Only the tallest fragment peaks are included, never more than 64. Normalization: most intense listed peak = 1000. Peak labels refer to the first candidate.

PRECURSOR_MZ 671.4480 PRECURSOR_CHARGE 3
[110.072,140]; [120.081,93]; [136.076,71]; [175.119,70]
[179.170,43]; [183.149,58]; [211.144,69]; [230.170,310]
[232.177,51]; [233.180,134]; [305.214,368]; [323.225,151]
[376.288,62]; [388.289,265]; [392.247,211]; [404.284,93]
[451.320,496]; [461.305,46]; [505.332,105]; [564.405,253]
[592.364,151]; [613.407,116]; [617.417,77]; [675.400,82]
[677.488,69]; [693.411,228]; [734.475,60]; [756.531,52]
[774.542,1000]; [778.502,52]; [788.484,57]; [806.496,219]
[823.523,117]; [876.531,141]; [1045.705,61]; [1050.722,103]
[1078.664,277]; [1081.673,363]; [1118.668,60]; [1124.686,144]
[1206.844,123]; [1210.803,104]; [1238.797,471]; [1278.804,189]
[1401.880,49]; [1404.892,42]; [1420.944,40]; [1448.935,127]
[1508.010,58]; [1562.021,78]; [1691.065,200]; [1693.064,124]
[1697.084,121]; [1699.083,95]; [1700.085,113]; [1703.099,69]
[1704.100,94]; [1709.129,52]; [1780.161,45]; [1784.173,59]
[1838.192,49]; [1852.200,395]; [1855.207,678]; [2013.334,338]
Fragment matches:
| m/z | ion |
|---|---|
| 451.320 | y1+ +K(tmtpro) |
| 564.405 | y2+ +L |
| 677.488 | y3+ +L |
| 774.542 | y4+ +P |
| 1206.844 | y5+ +K(tmtpro) |
| 1508.010 | y8+ +STL |
| 392.247 | b1+ +(tmtpro)-S |
| 505.332 | b2+ +L |
| 592.364 | b3+ +S |
| 693.411 | b4+ +T |
| 806.496 | b5+ +L |
| 1238.797 | b6+ +K(tmtpro) |
| 1448.935 | b8+ +PL |
| 1562.021 | b9+ +L |
| 756.531 | y4-H2O+ |
| 675.400 | b4-H2O+ |
| 788.484 | b5-H2O+ |
| 778.502 | a5+ |
| 1210.803 | a6+ |
| 1420.944 | a8+ |
| 734.475 | internal-STLK(tmtpro) |
| 305.214 | tag ion |
Proposed peptide: (tmtpro)-SLSTLK(tmtpro)PLLK(tmtpro)
Reliability: very strong, 99%
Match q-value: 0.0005
Source protein: Pyridine nucleotide-disulfide oxidoreductase domain-containing protein 2 (PYROXD2, Q8N2H3)
Location: 198-207
Species: Homo sapiens
Order taken from the database: none

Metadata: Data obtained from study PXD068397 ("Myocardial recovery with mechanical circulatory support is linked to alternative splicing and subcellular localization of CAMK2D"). Sampled organism(s): Homo sapiens. The protease here was trypsin. Mass spectrometer used: Q Exactive HF-X. Multiply charged fragments may be listed at their singly charged m/z, since the data were charge-deconvoluted.